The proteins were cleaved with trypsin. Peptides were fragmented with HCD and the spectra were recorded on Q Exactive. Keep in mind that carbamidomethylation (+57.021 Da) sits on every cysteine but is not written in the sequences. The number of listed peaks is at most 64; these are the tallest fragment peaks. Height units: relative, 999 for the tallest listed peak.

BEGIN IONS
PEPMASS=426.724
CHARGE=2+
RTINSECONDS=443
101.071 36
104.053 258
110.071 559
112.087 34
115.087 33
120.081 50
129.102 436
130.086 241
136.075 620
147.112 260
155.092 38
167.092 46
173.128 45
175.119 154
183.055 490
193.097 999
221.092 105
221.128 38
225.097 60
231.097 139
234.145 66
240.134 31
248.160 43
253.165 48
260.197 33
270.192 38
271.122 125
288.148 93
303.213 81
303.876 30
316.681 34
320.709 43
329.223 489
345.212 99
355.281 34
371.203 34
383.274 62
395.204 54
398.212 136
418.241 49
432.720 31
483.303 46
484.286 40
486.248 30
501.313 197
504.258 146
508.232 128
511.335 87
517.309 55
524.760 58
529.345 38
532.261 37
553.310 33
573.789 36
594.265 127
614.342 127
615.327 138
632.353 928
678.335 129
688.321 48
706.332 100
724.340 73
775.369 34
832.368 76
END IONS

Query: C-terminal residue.
That is lysine (K).

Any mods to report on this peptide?
No.

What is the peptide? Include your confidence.
GYMRPTK (prob. 0.99)

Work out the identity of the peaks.
immonium M at 104.05, immonium R-NH3 at 112.09, y1-H2O at 129.10, y1-NH3 at 130.09, immonium Y at 136.08, y1 at 147.11, a2 at 193.10, b2 at 221.09, y2 at 248.16, internal-MR at 288.15, y5++ at 316.68, y3 at 345.21, y6++ at 398.21, y4-H2O at 483.30, y4-NH3 at 484.29, internal-MRPT at 486.25, y4 at 501.31, b4 at 508.23, y5-H2O at 614.34, y5-NH3 at 615.33, y5 at 632.35, a6 at 678.34, b6-H2O at 688.32, b6 at 706.33

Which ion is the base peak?
Peak at m/z 193.097, assigned a2: the first 2 residues (GY), charge 1+, minus CO.

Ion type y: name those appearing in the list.
y1, y2, y3, y4, y5 and y6.

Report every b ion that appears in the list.
b2, b4 and b6.

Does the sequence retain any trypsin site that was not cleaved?
Count: 0.